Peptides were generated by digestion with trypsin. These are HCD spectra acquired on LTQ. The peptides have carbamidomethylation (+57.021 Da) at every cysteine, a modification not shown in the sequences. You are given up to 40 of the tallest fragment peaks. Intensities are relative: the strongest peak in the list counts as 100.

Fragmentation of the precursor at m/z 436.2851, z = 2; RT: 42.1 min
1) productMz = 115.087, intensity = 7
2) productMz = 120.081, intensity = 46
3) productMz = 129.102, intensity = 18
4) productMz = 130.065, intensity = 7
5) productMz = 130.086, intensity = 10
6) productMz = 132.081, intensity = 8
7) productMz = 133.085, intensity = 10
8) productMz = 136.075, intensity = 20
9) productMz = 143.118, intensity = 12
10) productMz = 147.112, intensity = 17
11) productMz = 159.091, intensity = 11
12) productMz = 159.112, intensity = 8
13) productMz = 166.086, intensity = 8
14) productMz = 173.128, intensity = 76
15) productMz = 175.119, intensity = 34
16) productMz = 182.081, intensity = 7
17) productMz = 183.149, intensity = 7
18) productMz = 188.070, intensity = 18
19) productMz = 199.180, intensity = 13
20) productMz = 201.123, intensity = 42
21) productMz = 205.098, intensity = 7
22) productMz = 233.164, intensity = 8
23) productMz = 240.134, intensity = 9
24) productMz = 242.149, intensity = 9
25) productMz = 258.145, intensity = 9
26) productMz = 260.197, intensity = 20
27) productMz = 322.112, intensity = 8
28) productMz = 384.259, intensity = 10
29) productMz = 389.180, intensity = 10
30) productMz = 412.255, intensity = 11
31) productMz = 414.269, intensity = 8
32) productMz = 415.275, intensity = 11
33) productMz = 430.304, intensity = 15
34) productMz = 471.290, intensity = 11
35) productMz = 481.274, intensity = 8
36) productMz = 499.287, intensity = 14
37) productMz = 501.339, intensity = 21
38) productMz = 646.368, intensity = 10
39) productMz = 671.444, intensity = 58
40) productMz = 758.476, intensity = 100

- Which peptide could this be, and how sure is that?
  ISGLAGLLK, highly likely

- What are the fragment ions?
  147.112 is y1, 260.197 is y2, 430.304 is y4, 501.339 is y5, 671.444 is y7, 758.476 is y8, 201.123 is b2, 258.145 is b3, 499.287 is b6, 129.102 is y1-H2O, 130.086 is y1-NH3, 240.134 is b3-H2O, 481.274 is b6-H2O, 173.128 is a2, 471.290 is a6, 242.149 is int GLA